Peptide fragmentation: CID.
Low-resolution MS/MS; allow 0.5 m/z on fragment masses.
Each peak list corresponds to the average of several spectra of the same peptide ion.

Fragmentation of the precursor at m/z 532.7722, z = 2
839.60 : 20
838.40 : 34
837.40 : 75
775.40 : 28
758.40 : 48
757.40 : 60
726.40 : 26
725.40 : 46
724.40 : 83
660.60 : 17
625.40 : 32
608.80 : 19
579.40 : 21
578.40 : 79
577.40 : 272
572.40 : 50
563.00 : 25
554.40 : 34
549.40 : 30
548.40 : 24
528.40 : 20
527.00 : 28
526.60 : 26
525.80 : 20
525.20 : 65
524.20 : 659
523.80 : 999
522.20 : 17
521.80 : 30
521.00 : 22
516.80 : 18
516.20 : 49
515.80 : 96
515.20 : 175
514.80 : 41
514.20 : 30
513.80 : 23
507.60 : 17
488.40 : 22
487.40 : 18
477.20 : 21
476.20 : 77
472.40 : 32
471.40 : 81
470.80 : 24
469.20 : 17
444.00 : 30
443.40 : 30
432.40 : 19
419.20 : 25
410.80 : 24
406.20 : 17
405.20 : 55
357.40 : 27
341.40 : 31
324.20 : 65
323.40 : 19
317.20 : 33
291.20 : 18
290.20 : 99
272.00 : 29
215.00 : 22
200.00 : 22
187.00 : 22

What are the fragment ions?
290.20 y2 +DR | 405.20 y3 +D | 476.20 y4 +A | 577.40 y5 +T | 724.40 y6 +F | 837.40 y7 +L | 341.40 b3 +QVL | 488.40 b4 +F | 775.40 b7 +TAD | 324.20 b3-NH3 | 471.40 b4-NH3 | 572.40 b5-NH3 | 757.40 b7-H2O | 523.80 parent-H2O 2+ | 406.20 y3 M+1 | 472.40 b4-NH3 M+1 | 477.20 y4 M+1 | 578.40 y5 M+1 | 725.40 y6 M+1 | 838.40 y7 M+1

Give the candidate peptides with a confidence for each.
QVLFTADDR
Confidence in the match: 99%

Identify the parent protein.
Fructose-bisphosphate aldolase C-A (aldoca, Q4KMC8), residues 61 to 69.

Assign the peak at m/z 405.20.
mz=405.20; ion=y3; description=the last 3 residues (DDR), charge 1+

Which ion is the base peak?
The ion parent-H2O 2+ gives the peak at m/z 523.80; it corresponds to the whole peptide after loss of water.

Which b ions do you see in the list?
b3, b4 and b7.